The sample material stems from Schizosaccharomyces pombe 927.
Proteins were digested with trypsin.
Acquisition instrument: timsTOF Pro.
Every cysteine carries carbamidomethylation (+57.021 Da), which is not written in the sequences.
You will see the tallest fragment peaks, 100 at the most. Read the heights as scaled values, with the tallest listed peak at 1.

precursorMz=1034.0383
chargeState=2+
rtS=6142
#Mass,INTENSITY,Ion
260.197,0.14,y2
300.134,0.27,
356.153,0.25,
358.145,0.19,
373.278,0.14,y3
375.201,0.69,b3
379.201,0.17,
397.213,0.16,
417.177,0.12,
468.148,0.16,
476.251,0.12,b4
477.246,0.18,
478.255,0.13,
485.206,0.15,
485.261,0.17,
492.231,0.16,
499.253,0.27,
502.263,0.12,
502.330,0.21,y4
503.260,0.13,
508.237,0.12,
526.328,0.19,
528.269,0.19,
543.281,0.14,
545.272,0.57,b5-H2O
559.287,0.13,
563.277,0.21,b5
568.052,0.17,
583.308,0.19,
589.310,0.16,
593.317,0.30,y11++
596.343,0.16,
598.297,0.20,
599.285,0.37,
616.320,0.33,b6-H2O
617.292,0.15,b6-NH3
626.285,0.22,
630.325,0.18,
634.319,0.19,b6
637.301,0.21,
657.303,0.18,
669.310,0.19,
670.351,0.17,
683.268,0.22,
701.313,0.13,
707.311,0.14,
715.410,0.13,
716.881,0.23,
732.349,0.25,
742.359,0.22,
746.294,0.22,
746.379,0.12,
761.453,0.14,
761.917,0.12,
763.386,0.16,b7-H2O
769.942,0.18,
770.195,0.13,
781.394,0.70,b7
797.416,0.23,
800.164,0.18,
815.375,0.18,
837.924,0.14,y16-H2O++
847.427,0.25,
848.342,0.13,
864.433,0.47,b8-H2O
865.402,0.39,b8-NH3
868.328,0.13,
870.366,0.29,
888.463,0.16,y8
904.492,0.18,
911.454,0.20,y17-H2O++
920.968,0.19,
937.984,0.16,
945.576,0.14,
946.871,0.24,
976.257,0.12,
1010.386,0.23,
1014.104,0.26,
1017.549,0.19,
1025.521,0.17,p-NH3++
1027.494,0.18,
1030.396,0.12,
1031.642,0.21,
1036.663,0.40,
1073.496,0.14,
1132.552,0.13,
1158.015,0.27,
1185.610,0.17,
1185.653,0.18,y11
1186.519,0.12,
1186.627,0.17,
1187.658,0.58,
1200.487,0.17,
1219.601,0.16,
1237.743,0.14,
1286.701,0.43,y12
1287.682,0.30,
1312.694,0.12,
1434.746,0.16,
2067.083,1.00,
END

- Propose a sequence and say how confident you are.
  NLFTSAFTPISAEADELIK (confidence 0.99)

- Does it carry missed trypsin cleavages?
  None present.